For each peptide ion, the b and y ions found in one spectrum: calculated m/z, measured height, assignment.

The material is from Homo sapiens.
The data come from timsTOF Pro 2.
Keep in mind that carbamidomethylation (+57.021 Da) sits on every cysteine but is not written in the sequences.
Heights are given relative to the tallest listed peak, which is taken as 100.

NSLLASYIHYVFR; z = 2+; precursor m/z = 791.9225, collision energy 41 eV
315.17 85 b3+
322.19 7 y2+
421.26 52 y3+
428.25 14 b4+
499.29 12 b5+
584.32 52 y4+
586.32 13 b6+
721.38 62 y5+
834.46 40 y6+
997.53 35 y7+
999.53 14 b9+
1084.56 28 y8+
1155.59 100 y9+
1162.59 39 b10+
1261.66 7 b11+
1268.68 20 y10+
1381.76 27 y11+

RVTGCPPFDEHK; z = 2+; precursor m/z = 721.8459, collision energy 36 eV
284.17 100 y2+
357.22 64 b3+
413.21 90 y3+
574.28 100 b5+
675.31 24 y5+
869.42 57 y7+
915.45 24 b8+
1030.48 60 b9+
1086.47 14 y9+
1159.52 12 b10+
1296.58 13 b11+

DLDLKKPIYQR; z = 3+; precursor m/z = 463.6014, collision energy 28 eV
229.12 9 b2+
303.18 11 y2+
338.69 8 y5++
344.15 4 b3+
357.21 4 b6++
402.74 8 y6++
457.23 4 b4+
462.28 8 b8++
466.24 29 y3+
466.79 7 y7++
523.33 14 y8++
579.32 20 y4+
580.84 13 y9++
676.38 100 y5+
713.42 4 b6+
804.47 30 y6+
810.47 5 b7+
932.57 13 y7+

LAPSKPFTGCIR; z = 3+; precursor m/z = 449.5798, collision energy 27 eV
425.72 60 y7++
448.23 48 y3+
489.76 42 y8++
505.26 100 y4+
530.27 27 b10++
606.30 55 y5+
617.32 67 y11++
741.43 42 b7+
753.37 68 y6+
850.42 83 y7+
1065.55 24 y9+

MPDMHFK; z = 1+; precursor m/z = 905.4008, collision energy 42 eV
294.18 62 y2+
344.13 34 b3+
431.24 81 y3+
475.17 41 b4+
562.28 100 y4+
612.23 76 b5+
677.31 86 y5+
759.30 82 b6+
774.36 42 y6+

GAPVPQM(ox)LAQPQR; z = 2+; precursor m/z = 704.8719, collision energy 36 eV
226.12 82 b3+
325.19 100 b4+
697.33 39 b7+
1084.56 62 y9+
1106.57 92 b11+
1183.63 84 y10+
1234.62 82 b12+
1280.68 89 y11+

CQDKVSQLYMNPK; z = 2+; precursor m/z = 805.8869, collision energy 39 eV
244.17 100 y2+
289.10 14 b2+
404.12 44 b3+
489.25 86 y4+
532.22 12 b4+
631.29 69 b5+
652.31 17 y5+
718.32 43 b6+
765.40 74 y6+
893.45 16 y7+
959.46 30 b8+
980.49 86 y8+
1079.56 42 y9+
1122.52 27 b9+
1253.57 26 b10+
1322.68 58 y11+
1367.61 33 b11+

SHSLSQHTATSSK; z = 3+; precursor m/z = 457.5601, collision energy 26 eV
225.10 39 b2+
312.13 100 b3+
321.18 17 y3+
422.22 22 y4+
425.21 32 b4+
439.71 13 b8++
493.26 33 y5+
525.75 6 b10++
573.79 35 y11++
594.31 41 y6+
640.30 7 b6+
731.37 7 y7+
878.41 35 b8+
946.46 21 y9+